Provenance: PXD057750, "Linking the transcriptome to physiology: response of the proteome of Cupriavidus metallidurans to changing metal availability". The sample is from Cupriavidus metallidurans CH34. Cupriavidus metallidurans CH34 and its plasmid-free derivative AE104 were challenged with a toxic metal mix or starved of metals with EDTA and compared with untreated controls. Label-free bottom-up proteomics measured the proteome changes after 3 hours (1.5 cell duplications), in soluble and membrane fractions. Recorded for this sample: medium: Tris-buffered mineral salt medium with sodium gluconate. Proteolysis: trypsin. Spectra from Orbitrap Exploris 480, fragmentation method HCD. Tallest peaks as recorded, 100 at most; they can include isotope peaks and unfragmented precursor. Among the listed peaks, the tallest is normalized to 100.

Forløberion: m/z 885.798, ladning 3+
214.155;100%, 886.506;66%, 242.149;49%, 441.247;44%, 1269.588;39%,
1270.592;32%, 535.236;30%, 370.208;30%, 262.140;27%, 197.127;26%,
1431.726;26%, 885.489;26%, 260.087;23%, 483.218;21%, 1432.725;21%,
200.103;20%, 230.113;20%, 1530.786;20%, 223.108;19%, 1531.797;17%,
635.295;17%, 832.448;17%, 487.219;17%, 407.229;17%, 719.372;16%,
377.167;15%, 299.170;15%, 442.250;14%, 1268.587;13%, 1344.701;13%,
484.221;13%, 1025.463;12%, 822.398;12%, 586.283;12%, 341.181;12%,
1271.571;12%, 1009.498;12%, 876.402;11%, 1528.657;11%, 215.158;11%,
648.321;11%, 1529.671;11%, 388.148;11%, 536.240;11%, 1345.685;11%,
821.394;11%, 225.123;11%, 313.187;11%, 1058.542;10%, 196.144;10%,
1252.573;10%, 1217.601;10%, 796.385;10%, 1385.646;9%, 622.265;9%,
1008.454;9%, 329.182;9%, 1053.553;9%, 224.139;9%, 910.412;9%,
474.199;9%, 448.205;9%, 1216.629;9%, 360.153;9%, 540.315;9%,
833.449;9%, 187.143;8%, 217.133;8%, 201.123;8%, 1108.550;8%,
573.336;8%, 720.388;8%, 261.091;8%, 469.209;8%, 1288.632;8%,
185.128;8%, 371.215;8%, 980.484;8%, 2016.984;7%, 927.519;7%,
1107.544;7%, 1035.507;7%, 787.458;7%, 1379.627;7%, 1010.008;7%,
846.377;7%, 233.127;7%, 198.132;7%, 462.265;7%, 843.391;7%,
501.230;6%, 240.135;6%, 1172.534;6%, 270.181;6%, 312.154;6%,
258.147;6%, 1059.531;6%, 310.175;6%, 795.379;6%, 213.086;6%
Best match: [+57.0215]-ALQAVVGGSADVVSGAYEHTINLQAK 70%
Peak identities: 201.123 [y2-NH3], 214.155 [a2], 215.158 [a2 isotope], 224.139 [b2-H2O], 242.149 [b2], 270.181 [AVV internal], 299.170 [QAV internal], 313.187 [LQA internal], 329.182 [y3-NH3], 370.208 [b3], 371.215 [b3 isotope], 441.247 [b4], 442.250 [b4 isotope], 540.315 [b5], 573.336 [y5], 787.458 [y7], 980.484 [y19 2+], 1009.498 [b11-NH3], 1053.553 [y9], 1058.542 [y21 2+], 1108.550 [b12-NH3], 1216.629 [y10], 1344.701 [y12], 1431.726 [y13], 1432.725 [y13 isotope], 1530.786 [y14], 1531.797 [y14 isotope], 2016.984 [y20]